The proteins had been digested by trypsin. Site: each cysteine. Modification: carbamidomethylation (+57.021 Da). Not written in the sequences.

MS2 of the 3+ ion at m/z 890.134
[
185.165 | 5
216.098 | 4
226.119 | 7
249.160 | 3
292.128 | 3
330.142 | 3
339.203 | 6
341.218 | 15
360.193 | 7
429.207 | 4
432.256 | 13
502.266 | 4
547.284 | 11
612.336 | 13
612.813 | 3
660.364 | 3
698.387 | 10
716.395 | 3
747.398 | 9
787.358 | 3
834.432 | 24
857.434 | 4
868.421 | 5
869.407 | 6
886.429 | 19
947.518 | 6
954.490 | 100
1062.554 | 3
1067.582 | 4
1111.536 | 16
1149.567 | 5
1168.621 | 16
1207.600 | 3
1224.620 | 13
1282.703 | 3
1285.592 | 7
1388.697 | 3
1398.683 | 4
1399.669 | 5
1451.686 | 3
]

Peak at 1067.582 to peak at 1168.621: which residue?
The step is 101.039; threonine (T) has residue mass 101.048 and matches it.

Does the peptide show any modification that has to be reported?
None to report.

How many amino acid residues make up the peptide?
27 residues.

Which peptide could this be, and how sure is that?
NTGGVTGAEVPQLYITLPSSAPSSPPK
Certainty: secure, 99%

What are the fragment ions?
216.098: b2
226.119: int. PQ
330.142: b4
339.203: int. PQL
341.218: y3
429.207: b5
502.266: int. PQLY
612.336: y6
716.395: int. PQLYIT
787.358: b9
857.434: y9
868.421: b10-H2O
869.407: b10-NH3
886.429: b10
954.490: y10
1067.582: y11
1111.536: b12
1168.621: y12
1207.600: b13-NH3
1224.620: b13
Probable co-eluting peptide: VIAWQHYNESGIYQEWTSSQSDISSIDGLSR, 4+, precursor 889.92. Ions: y4 432.256, y5 547.284, y6 660.364, y7 747.398, y8 834.432, y9 947.518, b11 1285.592, b12 1398.683